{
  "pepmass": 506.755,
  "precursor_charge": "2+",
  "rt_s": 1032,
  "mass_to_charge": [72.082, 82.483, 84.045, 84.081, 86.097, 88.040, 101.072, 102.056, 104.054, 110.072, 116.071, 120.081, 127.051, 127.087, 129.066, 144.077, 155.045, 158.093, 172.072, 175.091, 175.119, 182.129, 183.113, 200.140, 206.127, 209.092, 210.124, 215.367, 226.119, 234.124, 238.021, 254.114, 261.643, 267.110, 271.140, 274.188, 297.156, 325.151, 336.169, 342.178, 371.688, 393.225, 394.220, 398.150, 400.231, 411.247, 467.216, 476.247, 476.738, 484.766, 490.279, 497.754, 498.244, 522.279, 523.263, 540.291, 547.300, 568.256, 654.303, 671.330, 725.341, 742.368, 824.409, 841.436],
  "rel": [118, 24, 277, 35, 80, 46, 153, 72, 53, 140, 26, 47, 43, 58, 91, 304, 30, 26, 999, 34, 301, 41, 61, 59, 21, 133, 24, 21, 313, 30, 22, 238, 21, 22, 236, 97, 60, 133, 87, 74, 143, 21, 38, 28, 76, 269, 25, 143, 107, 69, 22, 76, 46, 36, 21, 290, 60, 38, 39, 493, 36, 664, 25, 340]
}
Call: (carb)-QVAMEHVR (0.90)
Chemical formula: C41H69N15O13S
Calculated mass: 1011.4920 Da
Bonds covered: 7 of 7
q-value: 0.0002
Source protein: Putative Quinol-cytochrome c reductase, FeS subunit, modulated with PRC-barrel (Modular protein) (NITINOP_1591, A0A0S4KVP6)
Peak assignments: 175.119 = y(1); 274.188 = y(2); 411.247 = y(3); 540.291 = y(4); 671.330 = y(5); 336.169 = y(5)++; 742.368 = y(6); 371.688 = y(6)++; 841.436 = y(7); 172.072 = b(1); 271.140 = b(2); 342.178 = b(3); 158.093 = y(1)-NH3; 394.220 = y(3)-NH3; 522.279 = y(4)-H2O; 523.263 = y(4)-NH3; 261.643 = y(4)-H2O++; 654.303 = y(5)-NH3; 725.341 = y(6)-NH3; 824.409 = y(7)-NH3; 254.114 = b(2)-NH3; 325.151 = b(3)-NH3; 144.077 = a(1); 498.244 = parent-NH3++; 267.110 = int(EH); 398.150 = int(MEH); 72.082 = V immonium; 84.045 = E-H2O immonium; 101.072 = Q immonium; 102.056 = E immonium; 104.054 = M immonium; 110.072 = H immonium

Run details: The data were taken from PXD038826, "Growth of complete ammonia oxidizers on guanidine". In terms of species, the sample is from Candidatus Nitrospira inopinata. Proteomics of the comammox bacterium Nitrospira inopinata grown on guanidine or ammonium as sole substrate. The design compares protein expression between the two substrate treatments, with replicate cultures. Enzymatic digestion was performed using trypsin. Spectra were recorded on Q Exactive HF using HCD fragmentation.